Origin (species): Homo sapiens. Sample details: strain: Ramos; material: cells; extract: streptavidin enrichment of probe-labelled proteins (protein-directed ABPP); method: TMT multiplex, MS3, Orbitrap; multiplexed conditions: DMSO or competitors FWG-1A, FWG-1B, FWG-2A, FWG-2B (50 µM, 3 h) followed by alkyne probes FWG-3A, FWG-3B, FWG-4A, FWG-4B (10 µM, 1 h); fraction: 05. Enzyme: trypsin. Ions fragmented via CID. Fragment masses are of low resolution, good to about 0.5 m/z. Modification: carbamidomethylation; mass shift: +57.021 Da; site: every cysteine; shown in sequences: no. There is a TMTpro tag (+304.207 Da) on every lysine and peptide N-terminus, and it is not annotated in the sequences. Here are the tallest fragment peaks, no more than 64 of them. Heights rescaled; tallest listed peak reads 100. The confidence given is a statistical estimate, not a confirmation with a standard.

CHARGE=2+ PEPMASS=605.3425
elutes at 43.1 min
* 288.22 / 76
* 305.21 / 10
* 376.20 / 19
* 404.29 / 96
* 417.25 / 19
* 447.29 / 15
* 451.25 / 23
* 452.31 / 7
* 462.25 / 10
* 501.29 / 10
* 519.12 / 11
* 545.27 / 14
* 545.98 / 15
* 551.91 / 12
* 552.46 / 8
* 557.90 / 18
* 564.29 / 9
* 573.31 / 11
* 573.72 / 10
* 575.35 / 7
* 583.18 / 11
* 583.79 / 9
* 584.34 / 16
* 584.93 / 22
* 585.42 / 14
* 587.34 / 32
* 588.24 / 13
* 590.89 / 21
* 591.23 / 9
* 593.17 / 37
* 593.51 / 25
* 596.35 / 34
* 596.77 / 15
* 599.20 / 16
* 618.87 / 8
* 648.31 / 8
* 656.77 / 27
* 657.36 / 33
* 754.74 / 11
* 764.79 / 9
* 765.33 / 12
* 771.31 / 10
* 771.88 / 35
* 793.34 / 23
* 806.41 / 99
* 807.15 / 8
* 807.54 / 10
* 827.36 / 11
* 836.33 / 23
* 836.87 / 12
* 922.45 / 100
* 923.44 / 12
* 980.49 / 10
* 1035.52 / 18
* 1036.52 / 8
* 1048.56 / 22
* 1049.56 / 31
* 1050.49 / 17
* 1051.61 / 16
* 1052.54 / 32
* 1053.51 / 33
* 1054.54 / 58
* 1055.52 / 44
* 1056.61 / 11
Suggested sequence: VPYEEIR
Match probability: 98%
PTMs: only the fixed ones
Mass error: -1.8 ppm
Share of listed intensity explained: 34%
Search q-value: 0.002
Neutral mass: 1208.670 Da
Residues the ladder does not order: Y3-E4
Fragment annotation:
- b5, 922.45
- y6, 806.41
- b1, 404.29
- y2, 288.22
- parent-H2O^2, 596.35
- a1, 376.20
- y3, 417.25
- b6, 1035.52
- b5+i, 923.44
- b2, 501.29
- b6+i, 1036.52